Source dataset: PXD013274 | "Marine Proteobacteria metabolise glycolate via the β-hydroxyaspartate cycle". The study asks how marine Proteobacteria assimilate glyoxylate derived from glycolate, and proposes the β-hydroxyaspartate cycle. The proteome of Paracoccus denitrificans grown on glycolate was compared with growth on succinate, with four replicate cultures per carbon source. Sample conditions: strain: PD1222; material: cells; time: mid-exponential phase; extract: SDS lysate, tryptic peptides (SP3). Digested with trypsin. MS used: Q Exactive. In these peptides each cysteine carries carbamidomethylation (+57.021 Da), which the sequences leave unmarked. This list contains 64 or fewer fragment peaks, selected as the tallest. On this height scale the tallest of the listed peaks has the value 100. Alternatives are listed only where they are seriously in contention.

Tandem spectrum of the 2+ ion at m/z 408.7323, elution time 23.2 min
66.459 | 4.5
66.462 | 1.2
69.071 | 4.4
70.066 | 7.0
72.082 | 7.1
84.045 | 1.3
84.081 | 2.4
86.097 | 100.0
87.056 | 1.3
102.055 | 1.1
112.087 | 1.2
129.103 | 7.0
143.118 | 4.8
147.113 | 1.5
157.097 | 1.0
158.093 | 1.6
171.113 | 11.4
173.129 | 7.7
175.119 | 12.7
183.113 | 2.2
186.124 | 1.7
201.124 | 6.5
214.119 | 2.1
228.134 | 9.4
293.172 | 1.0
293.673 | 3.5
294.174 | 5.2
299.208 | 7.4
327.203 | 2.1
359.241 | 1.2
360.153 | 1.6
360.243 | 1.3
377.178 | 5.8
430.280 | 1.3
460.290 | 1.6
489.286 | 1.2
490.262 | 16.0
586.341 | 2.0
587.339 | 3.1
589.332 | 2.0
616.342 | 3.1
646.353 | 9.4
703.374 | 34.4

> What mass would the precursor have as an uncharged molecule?
815.450 Da, where the mass equals 2 times (m/z − 1.00728).

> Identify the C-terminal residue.
Arginine (R).

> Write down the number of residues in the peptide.
The peptide has 8 residues.

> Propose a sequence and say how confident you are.
IGGVISDR
Estimated confidence: very high, 99%

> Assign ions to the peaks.
- 175.12: y1 +R
- 377.18: y3 +SD
- 490.26: y4 +I
- 589.33: y5 +V
- 646.35: y6 +G
- 703.37: y7 +G
- 171.11: b2 +IG
- 228.13: b3 +G
- 327.20: b4 +V
- 158.09: y1-17
- 360.15: y3-17
- 143.12: a2
- 299.21: a4
- 129.10: int GV-28
- 157.10: int GV
- 173.13: int IS-28
- 183.11: int IS-18
- 201.12: int IS
- 214.12: int GGV
- 72.08: imm V
- 86.10: imm L/I
- 112.09: imm R-17

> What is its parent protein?
ATP synthase subunit b (atpF, A1B617), residues 87 to 94.

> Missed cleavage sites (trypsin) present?
No missed cleavages.